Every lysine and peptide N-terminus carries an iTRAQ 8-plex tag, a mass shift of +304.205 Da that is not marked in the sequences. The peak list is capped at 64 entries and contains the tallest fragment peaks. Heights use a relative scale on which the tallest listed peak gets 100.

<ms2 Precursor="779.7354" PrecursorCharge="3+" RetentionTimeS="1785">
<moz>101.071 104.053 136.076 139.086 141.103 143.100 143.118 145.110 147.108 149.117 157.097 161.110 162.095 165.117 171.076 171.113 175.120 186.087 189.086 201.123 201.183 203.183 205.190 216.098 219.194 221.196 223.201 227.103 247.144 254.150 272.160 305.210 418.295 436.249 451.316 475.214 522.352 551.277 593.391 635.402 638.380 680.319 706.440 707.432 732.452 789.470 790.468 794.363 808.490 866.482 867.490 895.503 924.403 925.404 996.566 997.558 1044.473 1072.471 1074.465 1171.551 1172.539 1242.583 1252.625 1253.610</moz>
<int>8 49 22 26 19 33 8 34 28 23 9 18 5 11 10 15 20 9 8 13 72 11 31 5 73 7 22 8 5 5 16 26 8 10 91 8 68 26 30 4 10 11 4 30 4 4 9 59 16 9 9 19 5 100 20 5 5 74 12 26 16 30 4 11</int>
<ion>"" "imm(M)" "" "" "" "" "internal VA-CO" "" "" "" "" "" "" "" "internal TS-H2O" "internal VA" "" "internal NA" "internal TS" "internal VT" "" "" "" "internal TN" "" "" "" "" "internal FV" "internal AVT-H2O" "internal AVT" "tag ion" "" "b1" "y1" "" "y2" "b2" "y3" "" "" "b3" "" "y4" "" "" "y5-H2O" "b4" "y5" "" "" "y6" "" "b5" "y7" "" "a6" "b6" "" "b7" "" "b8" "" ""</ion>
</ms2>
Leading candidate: MDENMFVAVTSTNAAK (high, 99%)
Mods: only the fixed ones
Chemical formula: C86[13C]14H165N25[15N]2O32S2
Monoisotopic mass: 2336.1966 Da
Mass error: -5.2 ppm
Share of listed intensity explained: 57%
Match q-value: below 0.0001
From protein: Dihydropyrimidinase like 3 (A0A3Q1GHY4)
Observed mass: 2336.184 Da
Residues the ladder does not order: none

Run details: Organism(s): Acanthochromis polyacanthus. Recorded for this sample: material: whole brain; time: juvenile, 5 weeks old; extract: protein, tryptic peptides, SCX fractionated; mixed channels: control and elevated CO2 (short-term, long-term, inter-generational) for sensitive and tolerant parental phenotypes. The digesting enzyme was trypsin. Instrument of acquisition: Q Exactive HF.